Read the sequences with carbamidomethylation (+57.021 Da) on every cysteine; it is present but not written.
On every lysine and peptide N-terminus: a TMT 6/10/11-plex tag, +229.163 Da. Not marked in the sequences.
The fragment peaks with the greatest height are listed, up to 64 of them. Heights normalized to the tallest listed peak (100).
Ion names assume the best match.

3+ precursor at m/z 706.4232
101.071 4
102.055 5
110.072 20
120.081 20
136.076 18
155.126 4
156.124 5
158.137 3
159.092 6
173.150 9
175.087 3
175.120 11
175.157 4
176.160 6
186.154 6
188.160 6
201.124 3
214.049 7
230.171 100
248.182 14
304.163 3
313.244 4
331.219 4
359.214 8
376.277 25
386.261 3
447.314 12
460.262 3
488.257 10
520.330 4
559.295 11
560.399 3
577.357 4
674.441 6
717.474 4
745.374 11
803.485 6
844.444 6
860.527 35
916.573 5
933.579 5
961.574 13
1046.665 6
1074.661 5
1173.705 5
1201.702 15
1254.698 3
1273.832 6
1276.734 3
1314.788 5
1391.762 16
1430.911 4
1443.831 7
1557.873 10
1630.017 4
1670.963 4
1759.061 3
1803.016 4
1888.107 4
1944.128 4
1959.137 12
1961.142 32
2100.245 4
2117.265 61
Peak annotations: y1 376.277, y2 447.314, y3 560.399, y4 674.441, y5 803.485, y6 916.573, y7 1273.832, y9^3 520.330, y10 1630.017, y11 1759.061, b1 359.214, b2 488.257, b3 559.295, b4 745.374, b5 844.444, b6 1201.702, b7 1314.788, b8 1443.831, b9 1557.873, b10 1670.963, a1 331.219, a2 460.262, a6 1173.705, precursor 2117.265, imm. E 102.055, imm. W 159.092, cleaved tag 230.171
Proposed peptides:
1. EEAWVKIENLAK | 0.99
PTMs: only the fixed ones; Chemical formula: C89[13C]12H164N19[15N]3O26; Monoisotopic mass: 2116.2501 Da; Mass error: -1.1 ppm; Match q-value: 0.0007; Observed mass: 2116.248 Da; Stretches of unproven order: none

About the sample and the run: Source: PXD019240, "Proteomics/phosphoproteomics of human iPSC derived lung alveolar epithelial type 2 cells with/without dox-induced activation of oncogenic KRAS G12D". Sample from Homo sapiens. Experimental condition: strain: iPSC line with NKX2-1 GFP and SFTPC tdTomato reporters; material: iPSC-derived alveolar epithelial type 2 cells; genotype: doxycycline-inducible KRAS G12D in AAVS1; extract: whole proteome; tmt mix: doxycycline vs vehicle. The sample was digested using trypsin. Note that the instrument was Q Exactive HF-X. Fragment m/z values are singly charged equivalents where a charge could be assigned, and as recorded otherwise.